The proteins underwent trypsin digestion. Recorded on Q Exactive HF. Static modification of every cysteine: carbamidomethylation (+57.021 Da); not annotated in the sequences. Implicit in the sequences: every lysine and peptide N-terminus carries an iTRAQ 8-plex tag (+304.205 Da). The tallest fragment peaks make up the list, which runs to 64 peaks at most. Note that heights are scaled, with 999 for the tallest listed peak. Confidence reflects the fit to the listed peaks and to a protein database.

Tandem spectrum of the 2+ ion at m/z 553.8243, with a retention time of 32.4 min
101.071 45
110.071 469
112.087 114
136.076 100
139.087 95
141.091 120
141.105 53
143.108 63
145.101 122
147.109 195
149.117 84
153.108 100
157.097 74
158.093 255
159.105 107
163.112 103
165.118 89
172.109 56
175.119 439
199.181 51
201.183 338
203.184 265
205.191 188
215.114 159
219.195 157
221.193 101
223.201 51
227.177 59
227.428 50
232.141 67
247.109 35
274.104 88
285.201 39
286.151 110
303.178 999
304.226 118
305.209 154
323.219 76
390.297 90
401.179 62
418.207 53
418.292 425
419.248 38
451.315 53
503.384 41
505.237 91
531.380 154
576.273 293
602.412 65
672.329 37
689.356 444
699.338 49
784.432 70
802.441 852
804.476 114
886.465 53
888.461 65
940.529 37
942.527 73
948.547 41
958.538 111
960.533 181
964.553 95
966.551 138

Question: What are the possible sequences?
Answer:
1. LLASDAGR - firm, 99%

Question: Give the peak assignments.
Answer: 303.178 (y(3)), 689.356 (y(7)), 175.119 (y(1)), 418.292 (b(1)), 576.273 (y(6)), 158.093 (y(1)-NH3), 215.114 (y(2)-NH3), 531.380 (b(2)), 804.476 (b(5)), 112.087 (imm(R-NH3)), 286.151 (y(3)-NH3), 505.237 (y(5)), 390.297 (a(1)), 274.104 (internal ASD), 232.141 (y(2)), 602.412 (b(3)), 401.179 (y(4)-NH3), 418.207 (y(4)), 503.384 (a(2)), 672.329 (y(7)-NH3)

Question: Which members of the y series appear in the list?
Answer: y1, y2, y3, y4, y5, y6 and y7.

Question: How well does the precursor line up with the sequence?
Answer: Calculated m/z: 553.8272; error: -5.2 ppm.